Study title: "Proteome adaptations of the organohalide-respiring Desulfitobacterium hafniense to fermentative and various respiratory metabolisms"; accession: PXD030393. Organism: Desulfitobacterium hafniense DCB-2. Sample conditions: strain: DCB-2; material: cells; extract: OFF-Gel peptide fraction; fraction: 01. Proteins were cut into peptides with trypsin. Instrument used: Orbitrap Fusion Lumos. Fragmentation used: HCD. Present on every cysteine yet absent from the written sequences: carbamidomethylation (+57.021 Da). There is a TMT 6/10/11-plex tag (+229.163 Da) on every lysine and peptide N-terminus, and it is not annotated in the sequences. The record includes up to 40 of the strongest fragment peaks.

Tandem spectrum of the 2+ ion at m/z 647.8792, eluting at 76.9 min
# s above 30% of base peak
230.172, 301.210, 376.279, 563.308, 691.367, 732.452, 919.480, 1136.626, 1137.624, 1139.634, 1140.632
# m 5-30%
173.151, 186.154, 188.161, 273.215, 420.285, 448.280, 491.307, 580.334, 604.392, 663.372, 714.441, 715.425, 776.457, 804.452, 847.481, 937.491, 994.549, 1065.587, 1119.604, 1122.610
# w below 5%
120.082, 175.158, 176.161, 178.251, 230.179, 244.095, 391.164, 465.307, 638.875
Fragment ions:
376.279,y1+
491.307,y2+
604.392,y3+
732.452,y4+
847.481,y5+
994.549,y6+
301.210,b1+
448.280,b2+
563.308,b3+
691.367,b4+
804.452,b5+
919.480,b6+
714.441,y4-H2O+
715.425,y4-NH3+
273.215,a1+
420.285,a2+
663.372,a4+
776.457,a5+
638.875,p-H2O++
244.095,int(DQ)
391.164,int(FDQ)
120.082,immonium F
230.172,tag ion
Sequences that fit:
1. AFDQIDK (99%)
Mods: only the fixed ones
Theoretical neutral mass: 1293.7334 Da
Intensity explained: 72%
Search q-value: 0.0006
Protein: Elongation factor Tu (tuf, B8G1W4)